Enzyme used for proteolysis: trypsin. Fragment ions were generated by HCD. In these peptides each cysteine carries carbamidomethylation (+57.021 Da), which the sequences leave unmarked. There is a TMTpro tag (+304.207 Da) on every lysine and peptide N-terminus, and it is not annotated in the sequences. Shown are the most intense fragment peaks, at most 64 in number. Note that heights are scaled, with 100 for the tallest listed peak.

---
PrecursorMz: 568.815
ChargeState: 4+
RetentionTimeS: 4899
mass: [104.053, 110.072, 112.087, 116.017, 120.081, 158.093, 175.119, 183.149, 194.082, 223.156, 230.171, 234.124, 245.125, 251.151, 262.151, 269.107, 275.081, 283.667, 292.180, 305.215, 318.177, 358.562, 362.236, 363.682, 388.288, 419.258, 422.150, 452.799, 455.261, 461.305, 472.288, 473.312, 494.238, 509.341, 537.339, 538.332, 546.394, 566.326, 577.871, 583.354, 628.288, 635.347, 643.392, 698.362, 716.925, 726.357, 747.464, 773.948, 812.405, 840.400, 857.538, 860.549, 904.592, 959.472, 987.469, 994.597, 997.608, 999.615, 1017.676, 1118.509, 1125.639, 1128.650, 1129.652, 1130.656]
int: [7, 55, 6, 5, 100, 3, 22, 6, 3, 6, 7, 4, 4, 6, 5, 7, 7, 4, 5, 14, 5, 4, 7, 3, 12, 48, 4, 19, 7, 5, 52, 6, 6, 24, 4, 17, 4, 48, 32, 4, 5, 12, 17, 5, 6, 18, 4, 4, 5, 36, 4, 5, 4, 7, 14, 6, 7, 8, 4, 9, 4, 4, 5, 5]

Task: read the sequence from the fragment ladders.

Precursor: m/z 568.815; charge: 4+; neutral mass: 2271.231 Da.

y ladder from the C-terminus, baseline water + proton = 19.018:
y1 175.119: +156.101 = R
y2 262.151: +87.032 = S
y4 472.288: +210.137 = a gap that fits L/I + P (order open)
y5 904.592: +432.304 = K(+304.21)
y6 1017.676: +113.084 = L/I
Gap between the last y ion and the whole peptide (MH+): 1254.56 = a gap that this step does not resolve

The b ladder begins at 1.007 (a proton) and is read from the N-terminus:
b1 362.236: +361.229 = G with the terminal +304.21
b2 419.258: +57.022 = G
b3 566.326: +147.068 = F
b4 726.357: +160.031 = C(+57.02)
b5 840.400: +114.043 = N
b6 987.469: +147.069 = F
b7 1118.509: +131.040 = M

From b 1118.509, y 1017.676 and the neutral mass: 137.06 = H

Combined: GGFCNFMHLK[210.137]SR. These steps give only the mass of each gap. Each L may be isoleucine.

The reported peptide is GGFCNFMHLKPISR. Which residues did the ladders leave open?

210.137: PI, 210.137 by calculation
Peptide mass: 2271.227 Da (calculated).

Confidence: 99%
Fragment assignments:
- 104.053: immonium M
- 110.072: immonium H
- 112.087: immonium R-NH3
- 120.081: immonium F
- 158.093: y1-NH3
- 175.119: y1
- 223.156: int(HL-CO)
- 245.125: y2-NH3
- 251.151: int(HL)
- 262.151: y2
- 269.107: int(MH)
- 275.081: int(CN)
- 305.215: tag ion
- 362.236: b1
- 419.258: b2
- 422.150: int(FCN)
- 452.799: y5^2+
- 455.261: y4-NH3
- 472.288: y4
- 509.341: y6^2+
- 538.332: a3
- 546.394: int(LK)
- 566.326: b3
- 577.871: y7^2+
- 628.288: b8^2+
- 643.392: y8^2+
- 698.362: a4
- 716.925: y9^2+
- 726.357: b4
- 773.948: y10^2+
- 812.405: a5
- 840.400: b5
- 904.592: y5
- 959.472: a6
- 987.469: b6
- 1017.676: y6
- 1118.509: b7